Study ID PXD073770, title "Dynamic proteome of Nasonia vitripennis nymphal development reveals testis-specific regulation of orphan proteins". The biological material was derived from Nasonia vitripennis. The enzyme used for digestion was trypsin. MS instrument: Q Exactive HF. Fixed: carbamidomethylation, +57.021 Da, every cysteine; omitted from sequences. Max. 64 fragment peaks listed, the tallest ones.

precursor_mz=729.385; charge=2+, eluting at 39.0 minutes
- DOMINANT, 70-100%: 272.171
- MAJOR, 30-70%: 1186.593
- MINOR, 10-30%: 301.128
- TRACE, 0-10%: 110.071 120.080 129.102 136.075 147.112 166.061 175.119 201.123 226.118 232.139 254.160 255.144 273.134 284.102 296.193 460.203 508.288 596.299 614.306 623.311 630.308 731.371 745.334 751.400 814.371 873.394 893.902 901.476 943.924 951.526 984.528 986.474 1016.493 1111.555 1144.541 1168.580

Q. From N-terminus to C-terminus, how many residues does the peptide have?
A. 13 residues.

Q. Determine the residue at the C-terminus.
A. Residue: arginine (R).

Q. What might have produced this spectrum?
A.
1) ISIQDGIKESDPR (confident, 99%)

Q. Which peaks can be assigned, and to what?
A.
  175.119 y1
  272.171 y2
  731.371 y6
  901.476 y8
  1016.493 y9
  1144.541 y10
  201.123 b2
  614.306 b6
  984.528 b9
  1186.593 b11
  254.160 y2-H2O
  255.144 y2-NH3
  296.193 b3-H2O
  596.299 b6-H2O
  1168.580 b11-H2O
  460.203 internal KESD
Looks chimeric with: YHTSASGDEQCSLKDYIGR [z=3] - y2 232.139, b2 301.128, y4 508.288, y5 623.311, y8 951.526, y9 1111.555